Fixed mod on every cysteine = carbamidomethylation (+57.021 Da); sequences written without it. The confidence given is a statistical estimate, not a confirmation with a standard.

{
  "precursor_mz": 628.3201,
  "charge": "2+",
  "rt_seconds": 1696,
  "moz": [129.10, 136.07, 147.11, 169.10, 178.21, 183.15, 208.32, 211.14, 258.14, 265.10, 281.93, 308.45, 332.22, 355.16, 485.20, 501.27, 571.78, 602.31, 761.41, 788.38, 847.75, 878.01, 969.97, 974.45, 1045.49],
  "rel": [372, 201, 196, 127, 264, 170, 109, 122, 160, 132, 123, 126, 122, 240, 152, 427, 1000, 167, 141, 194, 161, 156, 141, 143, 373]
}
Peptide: IPAGEWTPEQK (99%)
Modifications: none; Formula: C57H86N14O18; Precursor mass error: +1.0 ppm; Bonds covered: 7 of 10; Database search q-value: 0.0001; Protein: Uncharacterized protein (MSMEG_2820, A0QW60); Protein's organism: Mycolicibacterium smegmatis; Precursor neutral mass: 1254.626 Da; Residues whose order the peaks leave open: G4-E5, P8-Q10
Peak annotations: 129.10 (y1-H2O+) | 147.11 (y1+) | 169.10 (internal PA) | 183.15 (a2+) | 211.14 (b2+) | 258.14 (y2-NH3+) | 355.16 (internal PEQ) | 501.27 (y4+) | 571.78 (y10++) | 602.31 (y5+) | 788.38 (y6+) | 974.45 (y8+) | 1045.49 (y9+)

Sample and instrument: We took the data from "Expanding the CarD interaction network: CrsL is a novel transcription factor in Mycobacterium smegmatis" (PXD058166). Derived from Mycolicibacterium smegmatis. Experimental condition: material: cells; genotype: ApeB-FLAG; treatment: anhydrotetracycline induction; dose: 10 ng/mL anhydrotetracycline; time: stationary phase (24 h); medium: Middlebrook 7H9 with 0.2% glycerol and 0.05% Tween 80; extract: anti-FLAG immunoprecipitation eluate. Proteolysis was carried out with trypsin. Tandem mass spectra were obtained on Orbitrap Fusion Lumos by means of HCD fragmentation.